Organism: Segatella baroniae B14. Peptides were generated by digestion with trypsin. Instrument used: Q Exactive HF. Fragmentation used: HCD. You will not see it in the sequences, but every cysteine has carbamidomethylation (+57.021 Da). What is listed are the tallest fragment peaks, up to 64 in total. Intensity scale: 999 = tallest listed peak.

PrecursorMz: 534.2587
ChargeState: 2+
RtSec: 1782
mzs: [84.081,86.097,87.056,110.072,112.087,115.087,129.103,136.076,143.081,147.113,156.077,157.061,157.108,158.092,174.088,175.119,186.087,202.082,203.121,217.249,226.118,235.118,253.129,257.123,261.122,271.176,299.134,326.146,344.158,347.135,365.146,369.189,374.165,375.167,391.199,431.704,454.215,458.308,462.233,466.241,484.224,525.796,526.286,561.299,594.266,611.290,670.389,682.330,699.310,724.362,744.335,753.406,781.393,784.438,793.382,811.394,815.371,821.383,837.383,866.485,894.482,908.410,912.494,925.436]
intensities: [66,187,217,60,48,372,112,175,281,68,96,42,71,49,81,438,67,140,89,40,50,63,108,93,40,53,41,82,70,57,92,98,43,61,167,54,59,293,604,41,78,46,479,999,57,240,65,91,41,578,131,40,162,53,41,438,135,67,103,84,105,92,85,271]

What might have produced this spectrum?
AANSYVASER (prob. 0.99)

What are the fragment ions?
{"561.299": "y5", "462.233": "y4", "724.362": "y6", "175.119": "y1", "811.394": "y7", "115.087": "a2", "143.081": "b2", "925.436": "y8", "87.056": "Imm-N", "136.076": "Imm-Y", "202.082": "internal NS", "257.123": "b3", "908.410": "y8-NH3", "365.146": "internal NSY", "326.146": "b4-H2O", "174.088": "internal NS-CO", "157.108": "y1-H2O", "344.158": "b4", "186.087": "internal AN", "454.215": "y8-H2O++", "347.135": "internal NSY-H2O", "158.092": "y1-NH3", "112.087": "Imm-R-NH3", "374.165": "y3-NH3", "793.382": "y7-H2O"}
Probably mixed in: RQNPDAVIR (2+), giving y4 458.308, b5 611.290, y6 670.389, b6 682.330, b7 781.393, b8 894.482, y8 912.494